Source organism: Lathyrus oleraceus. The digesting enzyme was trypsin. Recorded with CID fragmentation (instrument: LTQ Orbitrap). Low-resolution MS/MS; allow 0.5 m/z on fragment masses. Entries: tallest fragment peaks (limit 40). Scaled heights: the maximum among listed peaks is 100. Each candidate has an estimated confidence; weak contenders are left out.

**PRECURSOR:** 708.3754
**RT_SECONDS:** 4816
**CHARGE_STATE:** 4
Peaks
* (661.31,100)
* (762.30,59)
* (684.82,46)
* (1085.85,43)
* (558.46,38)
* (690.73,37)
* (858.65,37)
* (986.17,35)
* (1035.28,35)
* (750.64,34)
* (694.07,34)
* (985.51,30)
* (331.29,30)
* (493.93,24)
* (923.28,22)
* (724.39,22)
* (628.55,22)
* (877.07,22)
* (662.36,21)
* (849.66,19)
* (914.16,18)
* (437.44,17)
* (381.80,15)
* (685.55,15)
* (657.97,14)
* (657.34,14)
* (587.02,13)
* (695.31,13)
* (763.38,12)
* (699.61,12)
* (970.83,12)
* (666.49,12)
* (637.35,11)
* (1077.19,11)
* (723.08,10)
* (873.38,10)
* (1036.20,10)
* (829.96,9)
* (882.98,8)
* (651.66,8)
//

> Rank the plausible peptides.
#1 ALSDHHVLLEGTLLKPNMVTPGSDSAK (confidence 99%)

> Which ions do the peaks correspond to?
b_6++ or y_7++ 331.29, y_8++ 381.80, b_8++ 437.44, b_9++ 493.93, b_10++ 558.46, b_11++ 587.02, b_12++ 637.35, y_13-H2O++ or b_18+++ 657.34, y_7 or b_6 661.31, y_13++ 666.49, b_19+++ 690.73, b_13++ 694.07, y_14++ 723.08, y_21+++ or b_20+++ 724.39, b_14++ 750.64, y_8 762.30, y_8 M+1 763.38, y_16++ 829.96, y_17-H2O++ 849.66, y_17++ 858.65, b_8 873.38, y_25+++ 882.98, y_18++ 923.28, b_18++ 985.51, b_19++ 1035.28, y_21++ or b_20++ 1085.85

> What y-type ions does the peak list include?
y8, y13, y14, y16, y17, y18 and y25.

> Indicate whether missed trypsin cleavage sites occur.
No site was missed.

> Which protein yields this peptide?
Fructose-bisphosphate aldolase (KIW84_062169, A0A9D4W6D8, Pisum sativum), residues 247 to 273.